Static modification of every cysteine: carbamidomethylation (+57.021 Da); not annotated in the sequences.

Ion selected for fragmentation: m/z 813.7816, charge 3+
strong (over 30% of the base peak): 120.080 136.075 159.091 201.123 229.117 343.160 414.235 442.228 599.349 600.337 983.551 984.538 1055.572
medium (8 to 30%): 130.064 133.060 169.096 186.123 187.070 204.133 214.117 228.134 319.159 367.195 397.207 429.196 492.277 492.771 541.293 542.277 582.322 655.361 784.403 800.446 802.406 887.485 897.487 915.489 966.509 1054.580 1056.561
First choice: DLNVVGFGLIGWLAPSSIPAIN(+0.98)GK, probability 0.98
PTMs: deamidation on N22 | Formula: C114H179N27O32 | Theoretical neutral mass: 2438.3209 Da | Precursor error: +0.8 ppm | Matched intensity: 70% | Bond coverage: 13 of 23 | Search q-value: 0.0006 | Precursor neutral mass: 2438.323 Da
Ion assignments:
  120.080 imm. F
  159.091 imm. W
  169.096 int(AP)
  186.123 y2-H2O
  201.123 a2
  204.133 y2
  214.117 int(NV)
  228.134 int(LN)
  229.117 b2
  319.159 y3
  343.160 b3
  397.207 int(PAIN(+0.98))
  414.235 y4-H2O
  442.228 b4
  492.771 y10^2
  541.293 b5
  600.337 y6
  784.403 b8-H2O
  800.446 y8
  802.406 b8
  887.485 y9
  897.487 b9-H2O
  915.489 b9
  966.509 y10-H2O
  984.538 y10
  1055.572 y11

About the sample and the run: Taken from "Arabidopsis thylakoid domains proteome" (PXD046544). Sampled organism(s): Arabidopsis thaliana. The sample: strain: Col-0; genotype: wild type; material: thylakoid stroma lamellae fraction. The digesting enzyme was trypsin. Spectra were recorded on Q Exactive using HCD fragmentation.